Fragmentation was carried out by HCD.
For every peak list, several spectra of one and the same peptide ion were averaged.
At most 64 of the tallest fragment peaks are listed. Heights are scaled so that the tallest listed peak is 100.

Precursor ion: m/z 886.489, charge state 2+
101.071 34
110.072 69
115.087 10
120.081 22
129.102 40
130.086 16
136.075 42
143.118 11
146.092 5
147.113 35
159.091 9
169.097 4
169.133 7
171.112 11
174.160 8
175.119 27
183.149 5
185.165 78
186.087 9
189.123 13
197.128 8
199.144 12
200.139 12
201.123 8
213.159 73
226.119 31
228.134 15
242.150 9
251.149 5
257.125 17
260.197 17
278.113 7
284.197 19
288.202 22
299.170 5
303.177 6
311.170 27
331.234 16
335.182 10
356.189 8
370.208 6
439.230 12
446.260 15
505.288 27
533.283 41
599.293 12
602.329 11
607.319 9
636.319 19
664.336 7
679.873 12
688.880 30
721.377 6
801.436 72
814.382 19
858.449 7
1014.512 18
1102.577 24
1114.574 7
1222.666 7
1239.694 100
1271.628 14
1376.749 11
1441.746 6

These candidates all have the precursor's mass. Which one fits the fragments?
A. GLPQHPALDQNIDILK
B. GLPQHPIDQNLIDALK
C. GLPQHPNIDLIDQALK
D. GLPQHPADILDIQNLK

Option B, GLPQHPIDQNLIDALK. Matched b and y ions by option: 8 for A, 14 for B, 11 for C and 8 for D.

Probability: 99%
Assigned peaks: y1 +K 147.113, y2 +L 260.197, y3 +A 331.234, y4 +D 446.260, y11 1239.694, y12 +H 1376.749, y12^2 688.880, y14^2 +PQ 801.436, b2 +GL 171.112, b5 +PQH 533.283, b8 +PID 858.449, b11^2 +QNL 607.319, b13 +ID 1441.746, b13^2 721.377, y1-H2O 129.102, y1-NH3 130.086, y11-NH3 1222.666, y12-H2O^2 679.873, a2 143.118, a5 505.288, int(QNL) 356.189, Q immonium 101.071, H immonium 110.072